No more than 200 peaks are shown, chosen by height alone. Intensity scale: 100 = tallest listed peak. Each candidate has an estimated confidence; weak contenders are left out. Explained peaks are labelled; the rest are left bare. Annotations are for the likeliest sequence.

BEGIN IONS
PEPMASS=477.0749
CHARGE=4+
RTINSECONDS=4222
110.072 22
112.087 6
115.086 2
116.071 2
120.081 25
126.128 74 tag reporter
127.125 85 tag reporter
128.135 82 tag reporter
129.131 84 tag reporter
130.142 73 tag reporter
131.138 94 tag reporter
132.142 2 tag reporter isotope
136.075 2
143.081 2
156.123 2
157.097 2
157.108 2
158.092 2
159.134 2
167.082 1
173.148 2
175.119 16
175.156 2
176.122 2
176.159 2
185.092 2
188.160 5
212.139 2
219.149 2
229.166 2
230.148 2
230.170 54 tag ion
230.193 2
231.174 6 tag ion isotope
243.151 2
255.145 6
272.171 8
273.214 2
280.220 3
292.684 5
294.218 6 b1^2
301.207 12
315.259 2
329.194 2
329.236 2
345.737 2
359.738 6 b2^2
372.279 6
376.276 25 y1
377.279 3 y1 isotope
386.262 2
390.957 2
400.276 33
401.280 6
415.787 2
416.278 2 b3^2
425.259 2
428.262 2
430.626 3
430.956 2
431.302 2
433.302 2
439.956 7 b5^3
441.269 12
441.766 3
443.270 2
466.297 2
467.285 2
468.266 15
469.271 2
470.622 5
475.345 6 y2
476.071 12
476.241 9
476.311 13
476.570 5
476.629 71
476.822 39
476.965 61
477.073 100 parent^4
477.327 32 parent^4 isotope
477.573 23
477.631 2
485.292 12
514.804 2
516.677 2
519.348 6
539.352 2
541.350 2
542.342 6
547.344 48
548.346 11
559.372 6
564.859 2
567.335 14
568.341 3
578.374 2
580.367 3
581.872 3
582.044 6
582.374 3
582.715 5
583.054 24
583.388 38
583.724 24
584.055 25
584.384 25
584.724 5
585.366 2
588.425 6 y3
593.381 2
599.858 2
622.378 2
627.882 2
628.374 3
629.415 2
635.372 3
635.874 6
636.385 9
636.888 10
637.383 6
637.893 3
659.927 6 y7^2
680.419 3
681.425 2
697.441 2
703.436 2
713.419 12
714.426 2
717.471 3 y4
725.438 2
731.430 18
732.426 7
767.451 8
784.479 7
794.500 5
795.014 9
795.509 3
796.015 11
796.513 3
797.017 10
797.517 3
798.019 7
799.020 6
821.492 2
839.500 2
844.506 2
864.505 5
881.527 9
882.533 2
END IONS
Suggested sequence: (+229.16)-K(+229.16)MLK(+229.16)EIVK(+229.16) (fairly confident, 90%)
Modifications: a TMT 6/10/11-plex tag on the N-terminus, a TMT 6/10/11-plex tag on K1, a TMT 6/10/11-plex tag on K4 and a TMT 6/10/11-plex tag on K8; Molecular formula: C77[13C]16H165N15[15N]4O19S; Calculated mass: 1904.2668 Da; Precursor error: +1.9 ppm; Share of listed intensity explained: 44%; Bond coverage: 7 of 7; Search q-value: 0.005; From protein: Probable ATP-dependent RNA helicase DDX27 (Ddx27, Q921N6); Residues: 539-546; Organism: Mus musculus

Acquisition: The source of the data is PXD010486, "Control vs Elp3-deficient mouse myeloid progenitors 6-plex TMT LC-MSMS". The specimen is from Mus musculus. Recorded for this sample: material: bone marrow myeloid progenitor cells (Lineage- Sca1- Kit+); genotypes mixed: control (Elp3 floxed) and Elp3-deficient (Elp3 floxed vav-iCre), 3 each. Peptides were generated by digestion with trypsin. Instrument = Q Exactive.